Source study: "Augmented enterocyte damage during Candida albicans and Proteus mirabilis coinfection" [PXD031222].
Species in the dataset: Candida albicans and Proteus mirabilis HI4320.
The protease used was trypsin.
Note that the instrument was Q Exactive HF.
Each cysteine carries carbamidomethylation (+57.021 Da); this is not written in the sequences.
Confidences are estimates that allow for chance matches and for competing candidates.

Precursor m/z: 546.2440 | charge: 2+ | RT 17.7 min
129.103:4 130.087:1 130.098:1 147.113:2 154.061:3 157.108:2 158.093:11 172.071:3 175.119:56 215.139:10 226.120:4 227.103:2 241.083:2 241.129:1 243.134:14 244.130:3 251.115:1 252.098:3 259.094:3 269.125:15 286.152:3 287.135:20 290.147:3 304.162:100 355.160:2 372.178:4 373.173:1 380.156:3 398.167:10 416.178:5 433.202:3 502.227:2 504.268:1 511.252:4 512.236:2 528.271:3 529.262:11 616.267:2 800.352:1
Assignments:
y1	175.119
y2	290.147
y4	502.227
y5	616.267
y1-H2O	157.108
y1-NH3	158.093
y7-CH4SO	800.352
Top hit: LNTM[Oxidation]NPDDR [95%]
PTMs: oxidation on M4
Theoretical neutral mass: 1090.4713 Da
Bond coverage: 4 of 8
From protein: Probable Fe(2+)-trafficking protein (PMI0325, B4EUQ7)
Protein positions: 55-63
Order not fixed by the main ion series: L1-M4, P6-D7